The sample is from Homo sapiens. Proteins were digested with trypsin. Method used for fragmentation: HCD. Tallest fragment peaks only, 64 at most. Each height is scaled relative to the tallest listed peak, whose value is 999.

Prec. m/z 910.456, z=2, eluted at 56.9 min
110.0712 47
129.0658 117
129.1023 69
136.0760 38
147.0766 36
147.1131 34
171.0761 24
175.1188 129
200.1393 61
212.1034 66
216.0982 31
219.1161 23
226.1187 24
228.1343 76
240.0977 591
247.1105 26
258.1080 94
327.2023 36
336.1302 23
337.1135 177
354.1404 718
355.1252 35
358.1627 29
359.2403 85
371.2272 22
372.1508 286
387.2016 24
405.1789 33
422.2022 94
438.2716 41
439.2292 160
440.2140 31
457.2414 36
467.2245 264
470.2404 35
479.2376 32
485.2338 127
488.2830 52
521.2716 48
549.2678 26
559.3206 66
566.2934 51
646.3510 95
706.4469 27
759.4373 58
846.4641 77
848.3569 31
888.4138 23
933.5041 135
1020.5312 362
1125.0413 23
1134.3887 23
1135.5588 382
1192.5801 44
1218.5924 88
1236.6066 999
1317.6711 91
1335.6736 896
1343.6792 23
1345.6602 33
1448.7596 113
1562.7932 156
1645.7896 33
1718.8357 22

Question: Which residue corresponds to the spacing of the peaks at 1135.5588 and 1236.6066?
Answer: Taking the difference yields 101.0478, in agreement with threonine (T), residue mass 101.0477.

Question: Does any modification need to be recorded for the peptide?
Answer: Yes, report acetylation on the N-terminus.

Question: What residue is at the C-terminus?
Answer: Arginine, symbol R.

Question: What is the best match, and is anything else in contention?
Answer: [+42.0106]-SQNIVTDSSSLSAEAIR
Certainty: 99%

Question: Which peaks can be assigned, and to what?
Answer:
y1+	175.12
internal NI-CO	200.14
internal NI	228.13
b2-H2O+	240.10
b2+	258.11
internal NIV	327.20
b3-H2O+	354.14
b3-NH3+	355.13
y3+	359.24
b3+	372.15
a4+	457.24
b4-H2O+	467.22
b4+	485.23
y4+	488.28
y5+	559.32
b5-H2O+	566.29
y6+	646.35
y7+	759.44
y8+	846.46
y9+	933.50
y10+	1020.53
y11+	1135.56
y12-H2O+	1218.59
y12+	1236.61
y13-H2O+	1317.67
y13+	1335.67
y14+	1448.76
y15+	1562.79
b16+	1645.79

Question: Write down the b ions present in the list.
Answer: b2, b3, b4 and b16.

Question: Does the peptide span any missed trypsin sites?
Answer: Zero.

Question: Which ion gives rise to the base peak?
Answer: The ion observed at m/z 1236.6066 is y12+. It represents the last 12 residues (TDSSSLSAEAIR), charge 1+.

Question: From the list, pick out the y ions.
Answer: y1, y3, y4, y5, y6, y7, y8, y9, y10, y11, y12, y13, y14 and y15.